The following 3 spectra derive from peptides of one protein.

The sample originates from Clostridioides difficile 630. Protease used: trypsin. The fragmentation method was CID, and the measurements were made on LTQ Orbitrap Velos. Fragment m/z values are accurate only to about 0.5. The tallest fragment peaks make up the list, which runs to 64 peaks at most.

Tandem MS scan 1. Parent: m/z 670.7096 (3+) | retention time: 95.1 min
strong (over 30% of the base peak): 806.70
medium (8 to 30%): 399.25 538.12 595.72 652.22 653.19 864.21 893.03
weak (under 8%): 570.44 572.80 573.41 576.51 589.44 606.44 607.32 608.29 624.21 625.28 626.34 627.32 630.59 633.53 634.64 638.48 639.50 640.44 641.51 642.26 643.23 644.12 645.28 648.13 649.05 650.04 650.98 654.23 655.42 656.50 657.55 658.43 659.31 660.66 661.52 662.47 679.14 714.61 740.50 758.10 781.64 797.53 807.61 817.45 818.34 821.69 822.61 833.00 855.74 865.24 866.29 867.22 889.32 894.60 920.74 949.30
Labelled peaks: 399.25 is b4; 538.12 is y15³⁺; 806.70 is y15²⁺; 864.21 is y16²⁺; 866.29 is b9; 867.22 is b9 isotope
Shortlist: {"LGLDPSAPDIHLGHTVVLR": "99%"}

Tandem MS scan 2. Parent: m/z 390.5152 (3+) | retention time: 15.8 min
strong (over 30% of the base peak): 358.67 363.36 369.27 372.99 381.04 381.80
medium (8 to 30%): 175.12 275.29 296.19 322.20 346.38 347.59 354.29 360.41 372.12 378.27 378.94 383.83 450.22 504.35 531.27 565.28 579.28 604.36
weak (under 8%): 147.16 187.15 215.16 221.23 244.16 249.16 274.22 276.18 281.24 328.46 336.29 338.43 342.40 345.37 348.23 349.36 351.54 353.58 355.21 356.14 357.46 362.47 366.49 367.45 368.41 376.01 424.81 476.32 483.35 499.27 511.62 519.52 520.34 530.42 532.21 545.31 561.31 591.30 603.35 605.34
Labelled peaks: 175.12 is y1; 296.19 is b5²⁺; 322.20 is y2; 450.22 is y3; 476.32 is b4; 579.28 is y4; 591.30 is b5
Shortlist: {"M[+15.9949]KSIDEQM[+15.9949]R": "99%"}

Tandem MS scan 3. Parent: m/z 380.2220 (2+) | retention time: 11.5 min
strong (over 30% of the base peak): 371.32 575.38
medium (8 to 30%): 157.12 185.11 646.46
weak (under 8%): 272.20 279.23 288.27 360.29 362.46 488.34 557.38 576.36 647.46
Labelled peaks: 157.12 is a2; 185.11 is b2; 272.20 is b3; 279.23 is y6-H2O²⁺; 360.29 is y4; 371.32 is precursor-H2O²⁺; 488.34 is y5; 557.38 is y6-H2O; 575.38 is y6; 576.36 is y6 isotope; 646.46 is y7; 647.46 is y7 isotope
Shortlist: {"LASQGGVK": "99%"}

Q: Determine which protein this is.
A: Tyrosine--tRNA ligase (tyrS, Q18C40).

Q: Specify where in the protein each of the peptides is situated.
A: MKSIDEQMR (1-9), LGLDPSAPDIHLGHTVVLR (42-60), LASQGGVK (361-368).

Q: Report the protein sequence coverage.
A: Sequence coverage: 36/402 residues, 9%.